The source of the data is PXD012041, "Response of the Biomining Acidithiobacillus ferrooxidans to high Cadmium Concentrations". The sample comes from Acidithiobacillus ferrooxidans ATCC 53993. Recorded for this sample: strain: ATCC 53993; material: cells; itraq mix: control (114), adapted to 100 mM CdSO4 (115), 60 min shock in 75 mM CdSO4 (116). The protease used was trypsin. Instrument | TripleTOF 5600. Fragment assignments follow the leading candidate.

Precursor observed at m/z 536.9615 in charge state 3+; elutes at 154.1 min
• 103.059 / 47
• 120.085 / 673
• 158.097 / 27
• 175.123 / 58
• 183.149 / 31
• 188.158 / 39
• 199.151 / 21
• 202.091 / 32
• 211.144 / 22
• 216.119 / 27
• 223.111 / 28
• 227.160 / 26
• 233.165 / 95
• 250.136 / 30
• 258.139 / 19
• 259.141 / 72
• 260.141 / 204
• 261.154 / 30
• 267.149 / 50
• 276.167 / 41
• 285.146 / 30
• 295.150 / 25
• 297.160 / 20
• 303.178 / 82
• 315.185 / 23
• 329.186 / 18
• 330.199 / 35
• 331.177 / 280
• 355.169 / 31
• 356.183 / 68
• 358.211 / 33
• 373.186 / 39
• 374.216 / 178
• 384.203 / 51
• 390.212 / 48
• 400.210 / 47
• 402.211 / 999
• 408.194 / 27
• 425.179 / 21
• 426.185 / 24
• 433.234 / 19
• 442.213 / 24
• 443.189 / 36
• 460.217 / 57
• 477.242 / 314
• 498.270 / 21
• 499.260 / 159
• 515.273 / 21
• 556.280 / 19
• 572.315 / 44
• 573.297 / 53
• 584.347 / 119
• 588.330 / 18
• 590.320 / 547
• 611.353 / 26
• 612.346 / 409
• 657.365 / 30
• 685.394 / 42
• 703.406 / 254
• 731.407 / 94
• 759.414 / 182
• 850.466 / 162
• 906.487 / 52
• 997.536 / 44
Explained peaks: y2 = 276.17, y3 = 390.21, y4 = 477.24, y5 = 590.32, y6 = 703.41, y7 = 850.47, y8 = 997.54, b1 = 260.14, b2 = 331.18, b3 = 402.21, b4 = 499.26, b5 = 612.35, b6 = 759.41, b7 = 906.49, y2-NH3 = 259.14, y3-NH3 = 373.19, y4-NH3 = 460.22, y5-H2O = 572.32, y5-NH3 = 573.30, y6-H2O = 685.39, b3-H2O = 384.20, a2 = 303.18, a3 = 374.22, PL-CO internal = 183.15, PL internal = 211.14, PLF internal = 358.21
Interpretation: [iTRAQ4plex]-DAAPLFFILSNTR - 0.99
Mods: an iTRAQ 4-plex tag on the N-terminus
Precursor error: -10.3 ppm
Share of listed intensity explained: 69%
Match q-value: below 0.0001
Source protein: Four-carbon acid sugar kinase family protein (DN052_07855, A0A2W1K403)
Observed mass: 1607.863 Da
Residues whose order the peaks leave open: T12-R13